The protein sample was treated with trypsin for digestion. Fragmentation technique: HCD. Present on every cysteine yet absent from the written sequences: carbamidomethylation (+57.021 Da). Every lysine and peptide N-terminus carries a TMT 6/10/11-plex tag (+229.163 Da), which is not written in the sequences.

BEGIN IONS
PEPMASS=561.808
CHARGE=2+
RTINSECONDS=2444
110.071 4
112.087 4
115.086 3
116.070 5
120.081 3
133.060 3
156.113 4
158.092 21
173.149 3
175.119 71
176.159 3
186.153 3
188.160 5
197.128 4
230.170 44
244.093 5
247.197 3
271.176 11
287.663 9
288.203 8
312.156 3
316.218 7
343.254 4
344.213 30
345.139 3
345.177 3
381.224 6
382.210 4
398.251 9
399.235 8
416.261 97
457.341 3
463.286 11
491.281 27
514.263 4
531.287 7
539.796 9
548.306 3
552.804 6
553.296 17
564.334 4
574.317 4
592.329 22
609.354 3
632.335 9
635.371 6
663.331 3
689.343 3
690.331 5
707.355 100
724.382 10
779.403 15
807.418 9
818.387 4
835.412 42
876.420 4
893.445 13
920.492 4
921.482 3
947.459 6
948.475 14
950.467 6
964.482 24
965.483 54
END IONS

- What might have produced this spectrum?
  NFTDQLR, probability 0.99

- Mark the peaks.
  - 112.09: Imm-R-NH3
- 120.08: Imm-F
- 158.09: y1-NH3
- 175.12: y1
- 230.17: tag ion
- 244.09: int. DQ
- 271.18: y2-NH3
- 288.20: y2
- 316.22: a1
- 344.21: b1
- 345.14: int. TDQ
- 398.25: y3-H2O
- 399.24: y3-NH3
- 416.26: y3
- 463.29: a2
- 491.28: b2
- 514.26: y4-NH3
- 531.29: y4
- 552.80: parent-H2O²⁺
- 553.30: parent-NH3²⁺
- 564.33: a3
- 574.32: b3-H2O
- 592.33: b3
- 632.34: y5
- 689.34: b4-H2O
- 690.33: b4-NH3
- 707.36: b4
- 779.40: y6
- 807.42: a5
- 818.39: b5-NH3
- 835.41: b5

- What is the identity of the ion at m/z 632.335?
  m/z 632.335 is assigned as y5, that is, the last 5 residues (TDQLR), charge 1+.

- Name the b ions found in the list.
  b1, b2, b3, b4 and b5.